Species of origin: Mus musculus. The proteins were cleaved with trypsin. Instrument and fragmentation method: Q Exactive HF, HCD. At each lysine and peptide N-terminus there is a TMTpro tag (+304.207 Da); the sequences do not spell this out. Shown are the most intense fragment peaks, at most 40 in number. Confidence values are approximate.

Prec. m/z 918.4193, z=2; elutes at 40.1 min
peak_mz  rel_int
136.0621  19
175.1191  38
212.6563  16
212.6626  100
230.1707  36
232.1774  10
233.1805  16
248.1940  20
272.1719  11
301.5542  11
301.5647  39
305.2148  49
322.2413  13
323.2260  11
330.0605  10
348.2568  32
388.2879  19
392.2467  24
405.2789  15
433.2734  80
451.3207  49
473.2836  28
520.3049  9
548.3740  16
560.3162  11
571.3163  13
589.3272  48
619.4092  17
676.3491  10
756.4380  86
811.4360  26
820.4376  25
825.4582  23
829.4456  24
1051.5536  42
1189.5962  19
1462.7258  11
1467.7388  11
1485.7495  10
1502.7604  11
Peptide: QSS(+79.97)PES(+79.97)PVSGLQR
Reliability: 99%
Mods: phosphorylation on S3 and phosphorylation on S6
Molecular formula: C64[13C]7H121N19[15N]2O31P2
Calculated monoisotopic mass: 1834.8188 Da
Precursor error: +2.8 ppm
From protein: Interleukin-1 receptor-associated kinase 1 (Irak1, B1AUW6)
Protein's organism: Mus musculus
Observed mass: 1834.824 Da
Fragment assignments: y7 at 756.4380, b1 at 433.2734, cleaved tag at 305.2148, b3-H3PO4 at 589.3272, y10-H3PO4 at 1051.5536, y1 at 175.1191, y4 at 473.2836, y8-H3PO4 at 825.4582, a1 at 405.2789, y5 at 560.3162, b2 at 520.3049